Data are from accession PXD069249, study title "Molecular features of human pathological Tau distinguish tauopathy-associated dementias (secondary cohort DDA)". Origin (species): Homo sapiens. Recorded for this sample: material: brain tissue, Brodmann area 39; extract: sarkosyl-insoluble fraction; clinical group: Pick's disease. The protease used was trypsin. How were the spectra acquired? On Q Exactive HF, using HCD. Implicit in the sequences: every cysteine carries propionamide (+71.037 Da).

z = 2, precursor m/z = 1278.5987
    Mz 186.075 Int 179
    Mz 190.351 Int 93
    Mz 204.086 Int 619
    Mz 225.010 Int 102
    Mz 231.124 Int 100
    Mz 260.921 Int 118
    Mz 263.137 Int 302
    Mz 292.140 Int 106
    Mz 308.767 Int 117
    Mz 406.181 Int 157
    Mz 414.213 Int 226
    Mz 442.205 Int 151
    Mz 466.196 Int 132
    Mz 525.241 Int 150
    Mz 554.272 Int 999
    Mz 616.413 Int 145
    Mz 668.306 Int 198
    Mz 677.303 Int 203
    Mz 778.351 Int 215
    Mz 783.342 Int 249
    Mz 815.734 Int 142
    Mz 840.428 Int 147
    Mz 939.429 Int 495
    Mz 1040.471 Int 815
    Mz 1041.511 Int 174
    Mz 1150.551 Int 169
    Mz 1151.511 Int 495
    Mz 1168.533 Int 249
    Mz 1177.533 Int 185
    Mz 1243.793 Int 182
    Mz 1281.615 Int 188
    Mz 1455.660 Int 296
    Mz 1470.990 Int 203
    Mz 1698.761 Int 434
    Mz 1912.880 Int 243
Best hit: TTPTGWTLDQCIQTGVDNPGHPF
Posterior probability: 99%
Next best: none
Molecular formula: C112H166N30O37S | Precursor error: +3.0 ppm | Bond coverage: 12 of 22 | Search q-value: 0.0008 | Protein: Creatine kinase U-type, mitochondrial (CKMT1A, P12532) | Location: 79-101 | Precursor neutral mass: 2555.183 Da | Cleavage: one end was not made by the enzyme | Order not fixed by the main ion series: P3-W6, T7-L8, D9-Q10, G15-V16, P19-H21, P22-F23
Fragment assignments: 263.137 is y2, 292.140 is int(PGH), 406.181 is int(NPGH), 442.205 is int(PTGW), 554.272 is y5, 668.306 is y6, 783.342 is y7, 840.428 is b8-18, 939.429 is y9, 1040.471 is y10, 1151.511 is y11-17, 1168.533 is y11, 1177.533 is y21^2+, 1281.615 is y12, 1455.660 is y13, 1698.761 is y15, 1912.880 is y17